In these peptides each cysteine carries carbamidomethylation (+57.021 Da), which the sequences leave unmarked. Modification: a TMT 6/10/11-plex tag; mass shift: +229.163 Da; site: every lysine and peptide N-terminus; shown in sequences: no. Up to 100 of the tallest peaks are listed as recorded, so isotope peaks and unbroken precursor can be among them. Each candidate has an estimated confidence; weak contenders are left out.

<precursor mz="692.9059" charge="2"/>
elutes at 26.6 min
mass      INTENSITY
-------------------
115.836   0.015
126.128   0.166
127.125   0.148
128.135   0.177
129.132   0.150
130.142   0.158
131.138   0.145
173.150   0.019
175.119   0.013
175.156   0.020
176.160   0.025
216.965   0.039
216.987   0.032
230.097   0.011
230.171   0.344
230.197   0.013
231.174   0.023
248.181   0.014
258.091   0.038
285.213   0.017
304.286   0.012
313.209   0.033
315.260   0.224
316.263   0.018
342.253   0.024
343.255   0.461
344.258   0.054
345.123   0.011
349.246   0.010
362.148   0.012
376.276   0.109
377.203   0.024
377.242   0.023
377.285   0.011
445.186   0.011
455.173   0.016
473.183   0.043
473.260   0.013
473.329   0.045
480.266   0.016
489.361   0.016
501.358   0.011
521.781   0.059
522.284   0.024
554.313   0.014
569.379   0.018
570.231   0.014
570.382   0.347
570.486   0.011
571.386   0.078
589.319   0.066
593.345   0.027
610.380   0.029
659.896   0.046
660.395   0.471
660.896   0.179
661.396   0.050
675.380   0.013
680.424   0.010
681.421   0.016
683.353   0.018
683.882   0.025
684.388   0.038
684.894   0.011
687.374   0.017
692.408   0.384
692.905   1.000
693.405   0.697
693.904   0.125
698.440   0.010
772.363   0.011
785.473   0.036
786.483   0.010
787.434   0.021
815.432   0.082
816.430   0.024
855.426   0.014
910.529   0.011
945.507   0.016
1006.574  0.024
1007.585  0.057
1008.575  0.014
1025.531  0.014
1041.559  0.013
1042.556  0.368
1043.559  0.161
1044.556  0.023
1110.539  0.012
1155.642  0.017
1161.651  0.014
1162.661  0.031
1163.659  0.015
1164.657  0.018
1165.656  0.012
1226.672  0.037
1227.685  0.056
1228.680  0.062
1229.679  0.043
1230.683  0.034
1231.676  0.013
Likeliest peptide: IPCSQPPK
Certainty: near certain, 99%
Other contenders: -
Elemental formula: C56[13C]8H107N13[15N]2O16S
Intensity explained: 71%
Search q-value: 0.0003
Neutral mass: 1383.797 Da
Order not shown by the fragments: none
Ions assigned: 376.276 y1, 473.329 y2, 570.382 y3, 698.440 y4, 785.473 y5, 945.507 y6, 473.260 y6++, 1042.556 y7, 521.781 y7++, 343.255 b1, 687.374 b4, 815.432 b5, 681.421 y4-NH3, 1025.531 y7-NH3, 315.260 a1, 787.434 a5, 684.388 parent-NH3++, 692.905 parent++, 230.097 internal-PC-CO, 258.091 internal-PC, 345.123 internal-PCS, 473.183 internal-PCSQ, 570.231 internal-PCSQP, 230.171 intact tag, 126.128 reporter, 127.125 reporter, 128.135 reporter, 129.132 reporter, 130.142 reporter, 131.138 reporter, 231.174 intact tag M+1, 316.263 a1 M+1, 344.258 b1 M+1, 522.284 y7++ M+1, 571.386 y3 M+1, 684.894 parent-NH3++ M+1, 693.405 parent++ M+1, 693.904 parent++ M+2, 816.430 b5 M+1, 1043.559 y7 M+1, 1044.556 y7 M+2

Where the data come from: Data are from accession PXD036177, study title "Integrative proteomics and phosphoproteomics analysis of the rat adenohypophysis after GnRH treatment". Sample species: Rattus norvegicus. Sample details: material: adenohypophysis; multiplexed conditions: negative control and GnRH (gonadorelin) treated. Cleaved with trypsin. Measured on Q Exactive HF (HCD).